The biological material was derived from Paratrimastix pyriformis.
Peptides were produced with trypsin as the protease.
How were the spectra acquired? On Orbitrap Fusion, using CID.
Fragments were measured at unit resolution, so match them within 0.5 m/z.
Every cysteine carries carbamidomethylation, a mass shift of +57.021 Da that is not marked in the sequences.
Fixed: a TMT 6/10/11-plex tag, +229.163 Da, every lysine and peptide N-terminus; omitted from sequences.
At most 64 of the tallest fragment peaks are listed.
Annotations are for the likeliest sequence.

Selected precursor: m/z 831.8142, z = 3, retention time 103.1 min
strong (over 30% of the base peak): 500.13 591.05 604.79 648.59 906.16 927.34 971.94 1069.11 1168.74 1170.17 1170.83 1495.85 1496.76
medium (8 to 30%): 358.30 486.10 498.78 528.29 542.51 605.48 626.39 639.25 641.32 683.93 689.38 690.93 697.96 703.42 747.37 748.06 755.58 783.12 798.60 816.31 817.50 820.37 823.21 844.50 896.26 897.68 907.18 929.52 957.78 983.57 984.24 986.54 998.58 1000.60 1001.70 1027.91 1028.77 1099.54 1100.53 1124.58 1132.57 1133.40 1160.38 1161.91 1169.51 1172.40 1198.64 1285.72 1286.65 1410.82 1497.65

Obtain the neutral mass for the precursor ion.
Applying (m/z − 1.00728) × 3 yields 2492.421 Da.

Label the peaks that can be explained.
- y9, 1099.54
- y10, 1198.64
- y11, 1285.72
- y13, 1495.85
- y14^2+, 927.34
- y15^2+, 983.57
- b1, 358.30
- b3, 528.29
- b4, 641.32
- b5, 998.58
- b7^2+, 604.79
- b8^2+, 648.59
- b9^2+, 697.96
- b11^2+, 798.60
- b13^2+, 906.16
- b14^2+, 971.94
- b17^2+, 1160.38
- y10-H2O^2+, 591.05
- b5^2+ or a3, 500.13
- y9 isotope, 1100.53
- y11 isotope, 1286.65
- y13 isotope, 1496.76

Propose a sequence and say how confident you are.
QGLIKPISVNSSQMIYTR
How sure: high, 99%
Runners-up: none

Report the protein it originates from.
40S ribosomal protein S25 (PAPYR_1812, A0ABQ8UUD8), residues 81 to 98.

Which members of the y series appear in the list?
y9, y10, y11, y13, y14 and y15.

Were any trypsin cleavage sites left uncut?
There are none.

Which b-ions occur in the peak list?
b1, b3, b4, b5, b7, b8, b9, b11, b13, b14 and b17.